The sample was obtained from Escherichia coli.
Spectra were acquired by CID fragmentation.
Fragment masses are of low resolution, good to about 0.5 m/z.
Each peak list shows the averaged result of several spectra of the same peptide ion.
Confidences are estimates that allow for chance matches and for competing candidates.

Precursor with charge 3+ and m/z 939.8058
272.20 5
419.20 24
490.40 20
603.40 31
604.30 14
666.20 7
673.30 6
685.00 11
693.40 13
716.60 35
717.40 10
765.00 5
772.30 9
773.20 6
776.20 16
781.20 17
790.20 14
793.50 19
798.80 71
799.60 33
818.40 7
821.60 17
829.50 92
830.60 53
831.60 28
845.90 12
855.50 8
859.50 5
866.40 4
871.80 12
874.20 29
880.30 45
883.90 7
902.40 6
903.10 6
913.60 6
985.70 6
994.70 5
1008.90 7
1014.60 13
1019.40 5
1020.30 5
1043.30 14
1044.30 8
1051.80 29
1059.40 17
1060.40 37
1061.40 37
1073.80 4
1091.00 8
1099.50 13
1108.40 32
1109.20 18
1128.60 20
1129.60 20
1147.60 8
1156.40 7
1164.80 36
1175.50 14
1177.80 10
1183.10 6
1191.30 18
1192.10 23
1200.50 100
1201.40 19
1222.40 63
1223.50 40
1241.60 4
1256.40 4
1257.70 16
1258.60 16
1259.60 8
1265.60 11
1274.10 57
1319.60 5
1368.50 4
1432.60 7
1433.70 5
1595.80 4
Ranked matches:
1. YHQMLEEQYPLQENGQILLAFPR - 99%
PTMs: none
Elemental formula: C128H193N33O37S
Bonds covered: 15 of 22
From protein: Trans-aconitate 2-methyltransferase (tam, P76145)
Position in protein: 221-243
Taxon: Escherichia coli
Stretches of unproven order: Y1-L5, E7-Q8, G15-Q16, P22-R23
Interpreted peaks:
* 272.20 = y2
* 419.20 = y3
* 490.40 = y4
* 603.40 = y5
* 604.30 = y5 13C
* 673.30 = b5
* 693.40 = y12++
* 716.60 = y6
* 717.40 = y6 13C
* 772.30 = b12-NH3++ or b12-H2O++
* 781.20 = b12++
* 798.80 = y14++
* 829.50 = y7
* 830.60 = y7 13C
* 880.30 = y15++
* 902.40 = b14++
* 1008.90 = y17++
* 1014.60 = y9
* 1051.80 = b17++
* 1059.40 = b8
* 1099.50 = b18-NH3++ or b18-H2O++
* 1108.40 = b18++
* 1128.60 = y10
* 1164.80 = b19++
* 1191.30 = b20-H2O++
* 1200.50 = b20++
* 1222.40 = b9
* 1223.50 = b9 13C
* 1257.70 = y11
* 1274.10 = b21++
* 1319.60 = b10
* 1432.60 = b11
* 1433.70 = b11 13C
* 1595.80 = y14